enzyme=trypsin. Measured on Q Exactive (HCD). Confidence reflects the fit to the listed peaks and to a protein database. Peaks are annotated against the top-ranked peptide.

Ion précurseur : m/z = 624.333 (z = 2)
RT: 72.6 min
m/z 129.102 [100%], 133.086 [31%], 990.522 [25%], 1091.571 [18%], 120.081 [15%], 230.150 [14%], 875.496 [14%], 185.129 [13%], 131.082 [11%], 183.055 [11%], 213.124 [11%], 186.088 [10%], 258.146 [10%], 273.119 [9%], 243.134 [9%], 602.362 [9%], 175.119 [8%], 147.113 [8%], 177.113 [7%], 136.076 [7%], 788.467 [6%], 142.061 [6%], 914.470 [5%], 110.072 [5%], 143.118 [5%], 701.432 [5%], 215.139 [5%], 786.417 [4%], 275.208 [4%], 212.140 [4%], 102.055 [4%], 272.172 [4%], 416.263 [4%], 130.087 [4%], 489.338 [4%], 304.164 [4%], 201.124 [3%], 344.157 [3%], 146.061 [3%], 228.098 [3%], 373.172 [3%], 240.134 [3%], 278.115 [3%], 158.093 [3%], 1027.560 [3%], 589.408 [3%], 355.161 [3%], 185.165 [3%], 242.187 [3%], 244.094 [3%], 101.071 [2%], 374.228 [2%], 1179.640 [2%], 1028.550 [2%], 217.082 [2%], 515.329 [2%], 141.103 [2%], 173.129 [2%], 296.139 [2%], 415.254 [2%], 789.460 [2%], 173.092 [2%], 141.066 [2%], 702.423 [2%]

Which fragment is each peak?
129.10 [a_1] | 990.52 [y_9] | 1091.57 [y_10] | 230.15 [a_2] | 875.50 [y_8] | 258.15 [b_2] | 602.36 [y_5] | 175.12 [y_1] | 788.47 [y_7] | 701.43 [y_6] | 416.26 [y_3] | 373.17 [b_3] | 240.13 [b_2-H2O] | 158.09 [y_1-NH3] | 355.16 [b_3-H2O] | 101.07 [imm(Q)] | 217.08 [internal TD] | 515.33 [y_4]

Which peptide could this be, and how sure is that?
[Carbamidomethyl]-VTDSSVSVQLR, probability 85%

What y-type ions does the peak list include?
y1, y3, y4, y5, y6, y7, y8, y9 and y10.